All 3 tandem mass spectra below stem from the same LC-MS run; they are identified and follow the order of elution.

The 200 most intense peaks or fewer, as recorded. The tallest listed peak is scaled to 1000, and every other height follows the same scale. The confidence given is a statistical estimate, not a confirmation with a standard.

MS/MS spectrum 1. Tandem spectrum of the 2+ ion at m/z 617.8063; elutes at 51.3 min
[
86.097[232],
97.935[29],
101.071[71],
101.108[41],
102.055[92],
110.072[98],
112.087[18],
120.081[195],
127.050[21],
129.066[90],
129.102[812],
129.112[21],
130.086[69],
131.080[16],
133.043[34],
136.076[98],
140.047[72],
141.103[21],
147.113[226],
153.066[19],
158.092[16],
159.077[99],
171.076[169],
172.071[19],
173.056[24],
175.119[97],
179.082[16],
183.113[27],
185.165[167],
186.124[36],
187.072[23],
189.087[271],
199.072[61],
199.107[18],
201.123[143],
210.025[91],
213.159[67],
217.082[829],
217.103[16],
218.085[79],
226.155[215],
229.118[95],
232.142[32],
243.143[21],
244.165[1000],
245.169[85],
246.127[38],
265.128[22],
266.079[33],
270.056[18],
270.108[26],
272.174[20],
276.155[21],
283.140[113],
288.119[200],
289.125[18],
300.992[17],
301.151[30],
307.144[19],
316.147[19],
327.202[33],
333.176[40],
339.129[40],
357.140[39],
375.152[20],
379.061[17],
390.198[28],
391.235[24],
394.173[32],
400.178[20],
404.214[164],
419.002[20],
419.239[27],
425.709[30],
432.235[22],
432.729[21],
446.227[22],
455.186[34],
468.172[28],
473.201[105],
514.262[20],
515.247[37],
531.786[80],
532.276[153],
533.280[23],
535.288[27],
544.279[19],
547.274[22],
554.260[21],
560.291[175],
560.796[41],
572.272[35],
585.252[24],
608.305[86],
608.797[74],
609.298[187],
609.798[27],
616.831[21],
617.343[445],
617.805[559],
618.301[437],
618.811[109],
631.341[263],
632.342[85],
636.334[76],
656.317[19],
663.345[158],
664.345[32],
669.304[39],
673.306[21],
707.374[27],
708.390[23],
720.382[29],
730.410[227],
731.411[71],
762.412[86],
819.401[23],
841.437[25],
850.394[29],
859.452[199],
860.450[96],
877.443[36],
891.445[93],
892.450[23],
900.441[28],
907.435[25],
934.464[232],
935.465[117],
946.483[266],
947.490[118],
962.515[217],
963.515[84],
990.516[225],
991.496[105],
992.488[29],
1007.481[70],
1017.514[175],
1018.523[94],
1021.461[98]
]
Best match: TDASEVVQAGEK at M+1 (confident, 99%)
Cleavages seen: 10 of 11; Protein match: RING-type E3 ubiquitin transferase (NEMVEDRAFT_v1g226911, A7S739)
Fragment matches: b(2) = 217.082 | y(1)-H2O = 129.102 | a(2) = 189.087 | y(9) = 946.483 | y(6) = 631.341 | y(7) = 730.410 | y(1) = 147.113 | b(3) = 288.119 | y(8) = 859.452 | y(10) = 1017.514 | y(4) = 404.214 | y(5) = 532.276 | y(9) M+1 = 947.490 | y(8) M+1 = 860.450 | y(10) M+1 = 1018.523 | Imm-E = 102.055 | y(6) M+1 = 632.342 | b(2) M+1 = 218.085 | y(7) M+1 = 731.411 | Imm-Q = 101.071 | y(1)-NH3 = 130.086 | b(2)-H2O = 199.072 | Imm-K = 101.108 | y(3) = 333.176 | b(4)-H2O = 357.140 | y(5)-NH3 = 515.247 | internal VVQ = 327.202 | b(3)-H2O = 270.108 | y(8)-H2O = 841.437 | b(6)-H2O = 585.252 | y(5) M+1 = 533.280 | y(2) = 276.155 | y(5)-H2O = 514.262 | b(4) = 375.152 | y(3)-NH3 = 316.147 | b(3) M+1 = 289.125

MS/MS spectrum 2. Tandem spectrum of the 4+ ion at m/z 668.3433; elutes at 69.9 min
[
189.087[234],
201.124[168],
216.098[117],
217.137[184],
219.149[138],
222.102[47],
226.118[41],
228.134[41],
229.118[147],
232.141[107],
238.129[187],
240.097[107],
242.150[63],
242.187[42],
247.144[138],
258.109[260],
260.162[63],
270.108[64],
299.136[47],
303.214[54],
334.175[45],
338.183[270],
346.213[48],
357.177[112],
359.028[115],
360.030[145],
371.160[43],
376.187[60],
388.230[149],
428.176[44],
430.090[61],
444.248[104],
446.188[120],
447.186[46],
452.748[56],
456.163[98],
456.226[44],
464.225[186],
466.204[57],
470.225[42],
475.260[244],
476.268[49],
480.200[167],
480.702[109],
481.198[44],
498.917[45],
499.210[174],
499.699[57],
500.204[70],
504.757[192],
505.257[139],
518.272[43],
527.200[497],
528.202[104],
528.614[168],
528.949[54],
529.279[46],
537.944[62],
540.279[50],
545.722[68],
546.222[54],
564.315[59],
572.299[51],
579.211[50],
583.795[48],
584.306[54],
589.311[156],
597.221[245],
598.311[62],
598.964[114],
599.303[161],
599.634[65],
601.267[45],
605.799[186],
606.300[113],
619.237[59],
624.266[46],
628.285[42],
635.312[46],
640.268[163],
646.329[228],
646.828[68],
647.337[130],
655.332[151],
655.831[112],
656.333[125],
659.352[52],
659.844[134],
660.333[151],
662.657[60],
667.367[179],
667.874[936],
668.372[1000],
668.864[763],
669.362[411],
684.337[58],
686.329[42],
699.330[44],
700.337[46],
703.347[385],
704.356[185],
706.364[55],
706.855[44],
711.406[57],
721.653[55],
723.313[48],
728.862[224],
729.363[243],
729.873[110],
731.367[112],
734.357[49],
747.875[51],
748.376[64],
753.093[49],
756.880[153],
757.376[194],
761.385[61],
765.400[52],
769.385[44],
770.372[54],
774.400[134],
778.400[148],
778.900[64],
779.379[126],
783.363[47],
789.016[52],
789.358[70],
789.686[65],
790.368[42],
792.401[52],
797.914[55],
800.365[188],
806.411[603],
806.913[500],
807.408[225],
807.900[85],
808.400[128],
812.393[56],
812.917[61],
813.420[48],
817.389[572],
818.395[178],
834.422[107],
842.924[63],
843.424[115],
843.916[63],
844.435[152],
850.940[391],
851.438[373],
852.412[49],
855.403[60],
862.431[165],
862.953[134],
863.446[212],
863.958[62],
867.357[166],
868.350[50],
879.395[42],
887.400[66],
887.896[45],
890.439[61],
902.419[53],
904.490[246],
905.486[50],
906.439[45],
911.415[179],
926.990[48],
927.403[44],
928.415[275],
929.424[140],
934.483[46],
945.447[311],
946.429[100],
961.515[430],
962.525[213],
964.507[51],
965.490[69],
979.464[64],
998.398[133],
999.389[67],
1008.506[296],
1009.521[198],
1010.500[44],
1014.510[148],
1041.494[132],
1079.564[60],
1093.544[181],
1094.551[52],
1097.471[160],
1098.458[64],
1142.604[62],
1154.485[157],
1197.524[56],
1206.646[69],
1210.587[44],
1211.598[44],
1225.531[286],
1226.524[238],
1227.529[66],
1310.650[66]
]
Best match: MLKDFEHLKPGDTVIQNGGNSGVGR at M+1 (confident, 99%)
Cleavages seen: 14 of 24; Protein match: Enoyl-[acyl-carrier-protein] reductase, mitochondrial (NEMVEDRAFT_v1g228294, A7RLW5)
Fragment matches: b(14)++ = 806.411 | y(9) = 817.389 | b(14)++ M+1 = 806.913 | y(8) = 703.347 | y(10) = 945.447 | y(10)-NH3 = 928.415 | y(5) = 475.260 | y(7) = 646.329 | b(14)++ M+2 = 807.408 | y(20)-NH3++ = 1009.521 | b(13)++ M+1 = 757.376 | y(9)-NH3 = 800.365 | y(10)-H2O++ = 464.225 | y(8) M+1 = 704.356 | a(2) = 217.137 | y(9) M+1 = 818.395 | y(6) = 589.311 | b(13)++ = 756.880 | y(4) = 388.230 | b(8) = 1014.510 | y(10)-NH3 M+1 = 929.424 | b(15)++ = 862.953 | y(11)-NH3 = 1041.494 | y(7) M+1 = 647.337 | y(2) = 232.141 | b(13)-NH3++ = 748.376 | internal PGD = 270.108 | b(14)+++ = 537.944 | b(9) = 1142.604 | b(21)+++ = 761.385 | b(12)++ = 706.364 | b(13)-H2O++ = 747.875 | y(5) M+1 = 476.268 | b(16)++ = 926.990 | b(5) = 635.312 | b(23)-H2O++ = 1210.587 | y(15)-H2O++ = 706.855 | internal PGDTV = 470.225 | y(8)-NH3 = 686.329

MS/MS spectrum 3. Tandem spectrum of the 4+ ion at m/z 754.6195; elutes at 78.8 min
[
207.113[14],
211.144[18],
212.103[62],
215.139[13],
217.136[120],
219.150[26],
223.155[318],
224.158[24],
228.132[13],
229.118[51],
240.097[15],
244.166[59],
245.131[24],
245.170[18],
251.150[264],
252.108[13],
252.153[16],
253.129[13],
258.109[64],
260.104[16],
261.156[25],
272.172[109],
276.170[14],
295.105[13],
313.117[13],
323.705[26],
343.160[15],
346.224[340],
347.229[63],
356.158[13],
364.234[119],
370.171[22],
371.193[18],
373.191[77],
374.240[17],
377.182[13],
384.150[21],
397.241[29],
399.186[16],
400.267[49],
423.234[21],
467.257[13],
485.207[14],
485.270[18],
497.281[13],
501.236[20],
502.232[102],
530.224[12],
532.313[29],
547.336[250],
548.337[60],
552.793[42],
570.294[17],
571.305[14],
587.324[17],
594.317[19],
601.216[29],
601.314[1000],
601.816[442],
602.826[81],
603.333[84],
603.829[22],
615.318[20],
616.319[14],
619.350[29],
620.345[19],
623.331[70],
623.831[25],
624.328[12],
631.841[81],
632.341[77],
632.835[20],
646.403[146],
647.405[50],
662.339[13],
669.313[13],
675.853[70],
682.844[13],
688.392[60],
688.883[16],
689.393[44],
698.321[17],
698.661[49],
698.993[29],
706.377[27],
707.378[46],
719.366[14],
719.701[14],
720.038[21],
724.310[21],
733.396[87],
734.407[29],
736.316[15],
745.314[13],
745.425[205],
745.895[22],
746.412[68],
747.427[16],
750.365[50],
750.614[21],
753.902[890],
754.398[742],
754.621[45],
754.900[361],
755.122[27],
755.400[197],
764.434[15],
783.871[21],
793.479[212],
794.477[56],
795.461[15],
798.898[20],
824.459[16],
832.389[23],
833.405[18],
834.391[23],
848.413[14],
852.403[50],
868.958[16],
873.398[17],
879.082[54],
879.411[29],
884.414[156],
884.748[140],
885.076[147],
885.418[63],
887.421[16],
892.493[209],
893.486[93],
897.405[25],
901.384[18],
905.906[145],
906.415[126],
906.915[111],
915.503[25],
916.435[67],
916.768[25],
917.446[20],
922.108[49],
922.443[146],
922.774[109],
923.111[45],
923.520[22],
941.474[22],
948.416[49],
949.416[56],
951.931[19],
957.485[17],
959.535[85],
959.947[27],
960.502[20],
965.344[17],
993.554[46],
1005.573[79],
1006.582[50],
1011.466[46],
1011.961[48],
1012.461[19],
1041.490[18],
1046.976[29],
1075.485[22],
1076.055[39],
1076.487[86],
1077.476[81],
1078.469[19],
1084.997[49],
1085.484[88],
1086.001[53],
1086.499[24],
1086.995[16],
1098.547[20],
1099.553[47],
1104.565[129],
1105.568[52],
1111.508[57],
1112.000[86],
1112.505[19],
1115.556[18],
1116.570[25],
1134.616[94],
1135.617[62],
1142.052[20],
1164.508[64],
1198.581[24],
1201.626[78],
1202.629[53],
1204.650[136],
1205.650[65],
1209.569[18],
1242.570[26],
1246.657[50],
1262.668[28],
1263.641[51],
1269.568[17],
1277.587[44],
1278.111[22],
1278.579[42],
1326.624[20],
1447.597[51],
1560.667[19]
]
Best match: HILPASNLSYTNHSC(cam)DPNAEFVFKPR at M+1 (confident, 99%)
Cleavages seen: 18 of 25; Protein match: Histone-lysine N-methyltransferase (NEMVEDRAFT_v1g220581, A7T0S8)
Fragment matches: b(3)-H2O = 346.224 | a(2) = 223.155 | b(2) = 251.150 | y(4) = 547.336 | y(6) = 793.479 | y(23)+++ = 884.414 | y(23)+++ M+2 = 885.076 | y(5) = 646.403 | y(24)+++ M+1 = 922.443 | b(16)++ = 905.906 | y(23)+++ M+1 = 884.748 | y(10) = 1204.650 | b(16)++ M+1 = 906.415 | b(3) = 364.234 | b(16)++ M+2 = 906.915 | y(2) = 272.172 | y(24)+++ M+2 = 922.774 | b(7) = 733.396 | b(20)++ M+1 = 1112.000 | y(18)-NH3++ = 1076.487 | y(10) M+1 = 1205.650 | y(23)+++ M+3 = 885.418 | b(3)-H2O M+1 = 347.229 | y(4) M+1 = 548.337 | b(20)++ = 1111.508 | y(6) M+1 = 794.477 | y(5) M+1 = 647.405 | y(14)++ = 852.403 | y(24)+++ = 922.108 | y(3) = 400.267 | y(18)++ = 1084.997 | b(19)+++ M+1 = 698.661 | b(18)++ M+1 = 1011.961 | y(8) = 993.554 | b(18)++ = 1011.466 | y(24)+++ M+3 = 923.111 | y(22)++ = 1277.587 | y(6)++ = 397.241 | b(19)+++ M+2 = 698.993 | b(19)++ = 1046.976 | b(6) = 619.350 | y(16)++ = 959.947 | y(5)++ = 323.705 | b(9)-H2O = 915.503 | b(16)-NH3++ = 897.405 | a(2) M+1 = 224.158 | internal PASN = 370.171 | y(13)++ = 783.871 | y(10)-NH3++ = 594.317 | b(18)++ M+2 = 1012.461 | b(20)++ M+2 = 1112.505 | y(17)++ = 1041.490 | b(19)+++ = 698.321 | b(2) M+1 = 252.153 | y(8)++ = 497.281 | b(9)++ = 467.257

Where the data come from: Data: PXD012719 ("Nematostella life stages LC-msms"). Source organism: Nematostella vectensis. Cleaved with trypsin. Precursors were fragmented using HCD; instrument: Q Exactive.